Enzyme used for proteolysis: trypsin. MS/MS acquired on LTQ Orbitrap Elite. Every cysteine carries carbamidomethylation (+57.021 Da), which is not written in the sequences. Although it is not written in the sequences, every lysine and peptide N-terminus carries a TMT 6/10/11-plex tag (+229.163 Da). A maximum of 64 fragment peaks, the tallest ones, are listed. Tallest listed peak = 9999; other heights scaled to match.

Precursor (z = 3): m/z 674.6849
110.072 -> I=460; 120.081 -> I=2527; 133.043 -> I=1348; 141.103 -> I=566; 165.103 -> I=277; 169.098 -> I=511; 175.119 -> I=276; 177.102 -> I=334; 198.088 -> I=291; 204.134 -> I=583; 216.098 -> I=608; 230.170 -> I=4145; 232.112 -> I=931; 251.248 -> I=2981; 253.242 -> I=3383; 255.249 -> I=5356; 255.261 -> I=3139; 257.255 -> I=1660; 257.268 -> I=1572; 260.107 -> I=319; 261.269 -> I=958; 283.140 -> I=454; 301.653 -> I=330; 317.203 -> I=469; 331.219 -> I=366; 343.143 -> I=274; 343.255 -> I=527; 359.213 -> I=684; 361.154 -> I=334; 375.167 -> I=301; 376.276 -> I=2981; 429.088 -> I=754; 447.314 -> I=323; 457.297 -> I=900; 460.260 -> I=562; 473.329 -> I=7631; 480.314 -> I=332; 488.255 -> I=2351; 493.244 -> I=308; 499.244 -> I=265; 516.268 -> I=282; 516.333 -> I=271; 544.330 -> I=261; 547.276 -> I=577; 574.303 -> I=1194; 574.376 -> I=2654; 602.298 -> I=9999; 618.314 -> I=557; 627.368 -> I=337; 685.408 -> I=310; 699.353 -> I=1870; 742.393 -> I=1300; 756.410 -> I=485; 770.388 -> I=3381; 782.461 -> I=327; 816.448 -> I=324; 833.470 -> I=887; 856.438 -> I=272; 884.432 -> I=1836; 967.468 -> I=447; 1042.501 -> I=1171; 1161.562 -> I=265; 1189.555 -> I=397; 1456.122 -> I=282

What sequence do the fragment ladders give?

Precursor record: m/z 674.6849 | charge 3+ | neutral mass 2021.033 Da.

y ladder, read from the C-terminal end, beginning with water plus a proton (19.018):
y1 376.276: +357.258 = K(+229.16)
y2 473.329: +97.053 = P
y3 574.376: +101.047 = T
y5 833.470: +259.094 = possibly C(+57.02) + V, or M + Q
Final y -> MH+: 1188.57 = residues left unassigned

Reading from the N-terminal end, the b series starts at a proton (1.007):
b1 359.213: +358.206 = E with the terminal +229.16
b2 488.255: +129.042 = E
b3 602.298: +114.043 = N
b4 699.353: +97.055 = P
b5 770.388: +71.035 = A
b6 884.432: +114.044 = N
b8 1042.501: +158.069 = possibly A + S, or G + T

b 1042.501 plus y 833.470 differs from the neutral mass plus two protons by 147.08 = F

So far the sequence reads EENPAN[158.069 Da]F[259.094 Da]TPK, with masses in place of the unread parts.

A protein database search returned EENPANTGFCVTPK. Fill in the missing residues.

Gap 158.069 -> TG (158.069)
Gap 259.094 -> C[Carbamidomethyl]V (259.099)
Whole peptide: calculated 2021.029 Da, measured 2021.033.

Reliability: 99%
What each peak is:
- y1, 376.276
- y2, 473.329
- y3, 574.376
- y5, 833.470
- b1, 359.213
- b2, 488.255
- b3, 602.298
- b4, 699.353
- b5, 770.388
- b6, 884.432
- b8, 1042.501
- y5-NH3, 816.448
- y9-NH3++, 618.314
- b7-H2O, 967.468
- a1, 331.219
- a2, 460.260
- a3, 574.303
- a5, 742.393
- a6, 856.438
- internal PA-CO, 141.103
- internal PA, 169.098
- internal NT-H2O, 198.088
- internal NT, 216.098
- internal CV-CO, 232.112
- internal CV, 260.107
- internal NPA, 283.140
- internal CVT-H2O, 343.143
- internal CVT, 361.154
- imm. F, 120.081
- imm. C(cam), 133.043
- tag ion, 230.170